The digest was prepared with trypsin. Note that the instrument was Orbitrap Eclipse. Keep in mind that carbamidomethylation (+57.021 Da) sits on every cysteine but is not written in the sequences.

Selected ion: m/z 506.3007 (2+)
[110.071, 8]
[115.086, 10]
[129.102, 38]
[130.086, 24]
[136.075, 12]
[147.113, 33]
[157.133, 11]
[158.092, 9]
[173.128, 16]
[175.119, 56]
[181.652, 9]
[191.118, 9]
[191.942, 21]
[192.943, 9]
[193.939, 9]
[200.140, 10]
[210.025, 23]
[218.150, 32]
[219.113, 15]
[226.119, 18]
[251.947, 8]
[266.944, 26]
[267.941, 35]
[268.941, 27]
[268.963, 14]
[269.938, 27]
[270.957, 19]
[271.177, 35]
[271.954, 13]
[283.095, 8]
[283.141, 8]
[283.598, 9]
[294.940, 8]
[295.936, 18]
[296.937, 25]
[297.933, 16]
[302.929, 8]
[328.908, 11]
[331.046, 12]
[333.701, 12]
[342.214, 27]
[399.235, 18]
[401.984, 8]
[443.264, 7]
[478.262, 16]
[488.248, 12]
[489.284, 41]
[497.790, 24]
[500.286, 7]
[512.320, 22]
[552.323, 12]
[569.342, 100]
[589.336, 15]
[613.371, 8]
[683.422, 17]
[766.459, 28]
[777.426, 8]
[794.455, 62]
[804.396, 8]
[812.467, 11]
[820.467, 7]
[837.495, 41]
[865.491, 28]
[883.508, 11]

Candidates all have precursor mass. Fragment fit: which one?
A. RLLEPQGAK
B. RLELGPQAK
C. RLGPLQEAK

The answer is B, RLELGPQAK. Tally of matched b and y ions: 6 for A, 11 for B and 4 for C.

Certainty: high
Peaks accounted for: 129.102: y1-H2O, 130.086: y1-NH3, 147.113: y1, 200.140: y2-H2O, 218.150: y2, 283.141: internal GPQ, 333.701: b6 2+, 399.235: b3, 443.264: y4, 497.790: parent-NH3 2+, 500.286: y5, 512.320: b4, 569.342: b5, 613.371: y6, 766.459: a7, 777.426: b7-NH3, 794.455: b7, 837.495: a8, 865.491: b8